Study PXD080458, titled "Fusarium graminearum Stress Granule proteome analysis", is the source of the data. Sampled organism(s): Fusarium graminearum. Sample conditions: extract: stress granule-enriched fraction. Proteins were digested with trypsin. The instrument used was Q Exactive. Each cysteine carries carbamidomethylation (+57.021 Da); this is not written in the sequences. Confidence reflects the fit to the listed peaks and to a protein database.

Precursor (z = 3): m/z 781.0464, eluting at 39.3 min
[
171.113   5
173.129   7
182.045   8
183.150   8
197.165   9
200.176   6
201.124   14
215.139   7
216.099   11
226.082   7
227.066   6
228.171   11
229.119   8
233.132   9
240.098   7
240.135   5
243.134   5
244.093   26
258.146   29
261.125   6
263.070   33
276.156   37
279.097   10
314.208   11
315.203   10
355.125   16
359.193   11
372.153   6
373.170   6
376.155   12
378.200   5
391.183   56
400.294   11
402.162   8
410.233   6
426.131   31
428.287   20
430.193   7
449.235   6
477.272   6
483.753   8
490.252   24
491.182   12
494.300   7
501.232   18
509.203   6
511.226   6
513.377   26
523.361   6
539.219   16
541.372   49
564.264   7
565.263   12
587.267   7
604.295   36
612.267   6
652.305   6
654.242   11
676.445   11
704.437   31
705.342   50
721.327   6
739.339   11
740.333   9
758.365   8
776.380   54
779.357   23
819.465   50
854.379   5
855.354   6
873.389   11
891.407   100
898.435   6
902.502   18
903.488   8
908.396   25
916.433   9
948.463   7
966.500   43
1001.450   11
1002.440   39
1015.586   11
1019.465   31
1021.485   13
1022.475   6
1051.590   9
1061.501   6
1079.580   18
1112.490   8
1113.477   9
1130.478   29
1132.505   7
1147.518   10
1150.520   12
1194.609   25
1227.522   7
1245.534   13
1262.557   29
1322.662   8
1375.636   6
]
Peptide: KVSLLYDM(+15.99)IDQQDATNVDEK
Confidence: 99%
Theoretical neutral mass: 2340.1155 Da | Bond coverage: 17 of 19 | Protein match: Thioredoxin domain-containing protein (FUG_LOCUS343290, A0A4E9EDH4) | Protein positions: 145-164 | Taxon: Gibberella zeae | Measured neutral mass: 2340.117 Da | Residues the ladder does not order: K1-V2, E19-K20
Annotation: 276.156 y2, 391.183 y3, 490.252 y4, 604.295 y5, 705.342 y6, 776.380 y7, 891.407 y8, 1019.465 y9, 1147.518 y10, 1262.557 y11, 1375.636 y12, 228.171 b2, 315.203 b3, 428.287 b4, 541.372 b5, 704.437 b6, 819.465 b7, 410.233 b7^2+, 966.500 b8, 483.753 b8^2+, 1079.580 b9, 1194.609 b10, 1322.662 b11, 258.146 y2-H2O, 373.170 y3-H2O, 587.267 y5-NH3, 758.365 y7-H2O, 873.389 y8-H2O, 1001.450 y9-H2O, 1002.440 y9-NH3, 501.232 y9-H2O^2+, 565.263 y10-H2O^2+, 1245.534 y11-NH3, 523.361 b5-H2O, 902.502 b8-CH4SO, 1015.586 b9-CH4SO, 200.176 a2, 400.294 a4, 513.377 a5, 676.445 a6, 1051.590 a9, 173.129 internal-SL-CO, 201.124 internal-SL, 216.099 internal-TN, 229.119 internal-ID, 233.132 internal-M(+15.99)I-CO, 244.093 internal-DQ, 261.125 internal-M(+15.99)I, 263.070 internal-DM(+15.99), 279.097 internal-YD, 314.208 internal-SLL, 372.153 internal-DQQ, 376.155 internal-DM(+15.99)I, 402.162 internal-DATN, 426.131 internal-YDM(+15.99), 430.193 internal-TNVD, 477.272 internal-SLLY, 491.182 internal-DM(+15.99)ID, 539.219 internal-LYDM(+15.99)